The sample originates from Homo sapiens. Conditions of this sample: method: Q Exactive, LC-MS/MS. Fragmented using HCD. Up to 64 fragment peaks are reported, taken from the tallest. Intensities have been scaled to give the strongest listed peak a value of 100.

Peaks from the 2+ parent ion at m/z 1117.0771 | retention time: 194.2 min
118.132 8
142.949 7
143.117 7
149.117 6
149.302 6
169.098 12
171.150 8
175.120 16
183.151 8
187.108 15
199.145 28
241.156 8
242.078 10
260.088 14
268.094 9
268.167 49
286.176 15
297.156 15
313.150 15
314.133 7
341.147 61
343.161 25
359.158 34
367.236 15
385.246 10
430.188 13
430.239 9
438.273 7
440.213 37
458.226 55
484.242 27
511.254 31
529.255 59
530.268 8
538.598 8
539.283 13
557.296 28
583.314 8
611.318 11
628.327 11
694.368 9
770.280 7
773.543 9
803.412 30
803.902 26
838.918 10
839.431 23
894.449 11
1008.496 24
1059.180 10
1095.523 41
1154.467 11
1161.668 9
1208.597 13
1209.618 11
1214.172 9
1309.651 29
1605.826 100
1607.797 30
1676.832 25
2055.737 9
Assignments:
- 175.120: y1
- 694.368: y5
- 894.449: y7
- 1008.496: y8
- 1095.523: y9
- 1208.597: y10
- 1309.651: y11
- 1605.826: y14
- 803.412: y14++
- 1676.832: y15
- 838.918: y15++
- 260.088: b3
- 359.158: b4
- 458.226: b5
- 557.296: b6
- 628.327: b7
- 530.268: y4-NH3
- 242.078: b3-H2O
- 341.147: b4-H2O
- 440.213: b5-H2O
- 539.283: b6-H2O
- 169.098: AP internal
- 171.150: VV-CO internal
- 187.108: SV internal
- 199.145: VV internal
- 268.167: VAP internal
- 286.176: SVV internal
- 297.156: PAQ internal
- 367.236: VVAP internal
- 385.246: SVVV internal
Candidate: GDSVVVAPAQTLSNAEFQMLR [near certain]
Modified residues: none
Chemical formula: C96H157N27O32S
Theoretical neutral mass: 2232.1209 Da
Share of listed intensity explained: 63%
Cleavages seen: 12 of 20
Species: Homo sapiens
Precursor neutral mass: 2232.140 Da